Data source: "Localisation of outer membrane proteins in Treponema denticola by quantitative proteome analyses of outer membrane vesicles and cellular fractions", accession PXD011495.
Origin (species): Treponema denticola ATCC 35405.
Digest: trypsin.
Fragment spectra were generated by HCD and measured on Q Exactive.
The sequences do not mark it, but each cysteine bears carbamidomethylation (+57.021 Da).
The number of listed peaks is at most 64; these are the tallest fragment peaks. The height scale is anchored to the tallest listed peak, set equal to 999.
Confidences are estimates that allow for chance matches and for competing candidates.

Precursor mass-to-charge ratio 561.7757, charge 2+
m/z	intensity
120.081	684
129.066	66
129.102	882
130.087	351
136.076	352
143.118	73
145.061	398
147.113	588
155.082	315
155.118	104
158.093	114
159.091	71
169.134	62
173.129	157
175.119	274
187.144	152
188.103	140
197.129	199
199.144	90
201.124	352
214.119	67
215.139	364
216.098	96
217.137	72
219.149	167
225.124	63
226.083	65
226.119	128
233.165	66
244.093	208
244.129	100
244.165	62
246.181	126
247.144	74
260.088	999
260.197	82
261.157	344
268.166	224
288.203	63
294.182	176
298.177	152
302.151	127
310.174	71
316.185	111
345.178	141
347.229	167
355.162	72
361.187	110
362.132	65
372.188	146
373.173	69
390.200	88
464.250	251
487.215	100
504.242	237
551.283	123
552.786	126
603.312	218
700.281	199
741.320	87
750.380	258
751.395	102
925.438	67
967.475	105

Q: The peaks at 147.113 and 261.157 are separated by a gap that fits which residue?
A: The gap amounts to 114.044; the matching residue is asparagine (N) at residue mass 114.043.

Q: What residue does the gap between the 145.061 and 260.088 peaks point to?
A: Gap: 115.027 | Match: aspartate (D) | Residue mass: 115.027

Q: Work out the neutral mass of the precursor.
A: The calculation (m/z − 1.00728) × 2 returns 1121.537 Da.

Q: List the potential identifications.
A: SGDIFVNENK, 99%

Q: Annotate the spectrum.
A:
imm F: 120.08
y1-H2O: 129.10
y1-NH3: 130.09
b2: 145.06
y1: 147.11
y2-NH3: 244.13
b3: 260.09
y2: 261.16
a4: 345.18
b4-H2O: 355.16
int FVN: 361.19
y3-H2O: 372.19
b4: 373.17
y3: 390.20
y4-NH3: 487.22
y4: 504.24
y5: 603.31
y6: 750.38

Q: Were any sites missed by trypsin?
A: None present.